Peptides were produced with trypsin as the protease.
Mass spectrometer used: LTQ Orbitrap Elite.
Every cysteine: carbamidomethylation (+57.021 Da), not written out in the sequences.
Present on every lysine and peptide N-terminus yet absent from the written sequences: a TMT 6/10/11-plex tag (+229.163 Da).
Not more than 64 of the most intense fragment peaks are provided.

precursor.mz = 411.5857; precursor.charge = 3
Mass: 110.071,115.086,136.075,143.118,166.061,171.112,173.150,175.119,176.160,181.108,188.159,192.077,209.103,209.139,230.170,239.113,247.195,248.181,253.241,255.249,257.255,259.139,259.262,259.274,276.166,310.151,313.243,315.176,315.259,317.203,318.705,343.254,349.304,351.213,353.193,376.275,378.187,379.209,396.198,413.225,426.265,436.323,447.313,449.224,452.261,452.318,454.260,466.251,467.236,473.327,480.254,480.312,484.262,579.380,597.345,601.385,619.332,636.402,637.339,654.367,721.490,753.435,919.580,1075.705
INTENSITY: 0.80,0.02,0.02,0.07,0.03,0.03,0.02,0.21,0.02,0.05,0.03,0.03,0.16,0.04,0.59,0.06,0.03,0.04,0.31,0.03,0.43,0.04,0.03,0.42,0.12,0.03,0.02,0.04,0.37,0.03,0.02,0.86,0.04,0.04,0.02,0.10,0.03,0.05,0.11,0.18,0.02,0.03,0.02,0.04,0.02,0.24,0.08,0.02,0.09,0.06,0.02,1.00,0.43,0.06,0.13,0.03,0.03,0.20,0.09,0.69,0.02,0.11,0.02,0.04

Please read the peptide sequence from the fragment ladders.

Precursor neutral mass is 1231.735 Da (m/z 411.5857, charge state 3+).

Starting from water plus a proton (19.018), the y series reads from the C-terminus:
y1 175.119: +156.101 = R
y2 276.166: +101.047 = T
y3 413.225: +137.059 = H
y4 484.262: +71.037 = A
y5 597.345: +113.083 = L/I
y6 654.367: +57.022 = G
y7 753.435: +99.068 = V
Spacing between the final y ion and MH+: 479.31 = a gap consistent with H + L/I, after taking off the terminal +229.16

b ladder as read from the N-terminus, with a proton (1.007) as the base:
b1 343.254: +342.247 = L/I with the terminal +229.16
b2 480.312: +137.058 = H
b3 579.380: +99.068 = V
b4 636.402: +57.022 = G

The matched peptide is IHVGIAHTR, calculated mass 1231.735 Da. These steps cannot tell L from I.

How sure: 99%
Marked peaks:
  175.119 y1
  276.166 y2
  413.225 y3
  484.262 y4
  597.345 y5
  654.367 y6
  753.435 y7
  343.254 b1
  480.312 b2
  579.380 b3
  636.402 b4
  318.705 b4^2
  259.139 y2-NH3
  396.198 y3-NH3
  466.251 y4-H2O
  467.236 y4-NH3
  637.339 y6-NH3
  315.259 a1
  452.318 a2
  143.118 int. GI-CO
  171.112 int. GI
  181.108 int. AH-CO
  209.103 int. AH
  239.113 int. HT
  310.151 int. AHT
  379.209 int. GIAH
  110.071 imm(H)
  230.170 tag ion